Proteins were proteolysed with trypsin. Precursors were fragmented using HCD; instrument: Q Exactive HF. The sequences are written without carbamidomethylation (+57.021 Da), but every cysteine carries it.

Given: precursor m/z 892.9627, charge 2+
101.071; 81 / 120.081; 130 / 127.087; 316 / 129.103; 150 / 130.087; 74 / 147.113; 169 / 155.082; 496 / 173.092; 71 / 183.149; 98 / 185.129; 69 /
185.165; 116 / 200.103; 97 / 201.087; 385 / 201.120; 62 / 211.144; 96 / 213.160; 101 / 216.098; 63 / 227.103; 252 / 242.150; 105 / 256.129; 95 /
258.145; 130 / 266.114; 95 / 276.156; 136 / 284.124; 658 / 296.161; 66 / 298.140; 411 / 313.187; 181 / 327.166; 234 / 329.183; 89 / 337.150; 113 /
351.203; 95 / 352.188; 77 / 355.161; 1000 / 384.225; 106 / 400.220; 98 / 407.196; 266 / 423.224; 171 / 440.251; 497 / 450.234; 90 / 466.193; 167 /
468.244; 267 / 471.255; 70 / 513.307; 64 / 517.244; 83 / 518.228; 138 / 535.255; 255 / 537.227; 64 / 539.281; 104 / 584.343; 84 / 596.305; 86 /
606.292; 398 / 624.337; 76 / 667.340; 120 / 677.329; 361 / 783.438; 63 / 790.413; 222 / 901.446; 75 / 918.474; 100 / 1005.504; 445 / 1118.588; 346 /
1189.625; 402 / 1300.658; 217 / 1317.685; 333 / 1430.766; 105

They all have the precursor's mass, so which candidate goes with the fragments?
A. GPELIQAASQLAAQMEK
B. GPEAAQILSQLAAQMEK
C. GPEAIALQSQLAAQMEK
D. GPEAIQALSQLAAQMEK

It's D: GPEAIQALSQLAAQMEK. Matched b and y ions stand at 11 for A, 15 for B, 16 for C and 19 for D.

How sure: almost certain
Marked peaks:
355.161 b4
284.124 b3
440.251 a5
155.082 b2
1005.504 y9
298.140 PEA internal
1189.625 y11
606.292 y5
201.087 EA internal
677.329 y6
1118.588 y10
1317.685 y12
127.087 a2
468.244 b5
407.196 y3
535.255 y4
227.103 PE internal
327.166 a4
790.413 y7
1300.658 y12-NH3
313.187 AIQ internal
147.113 y1
129.103 y1-H2O
518.228 y4-NH3
276.156 y2
258.145 y2-H2O
667.340 b7
337.150 b4-H2O
384.225 AIQA internal
1430.766 y13
242.150 IQ internal
539.281 PEAIQ internal
918.474 y8
400.220 QALS internal
200.103 QA internal
266.114 b3-H2O
256.129 a3
450.234 b5-H2O
329.183 LSQ internal
596.305 b6
517.244 y4-H2O
101.071 imm. Q
901.446 y8-NH3
130.087 y1-NH3
173.092 EA-CO internal
185.129 AI internal
216.098 SQ internal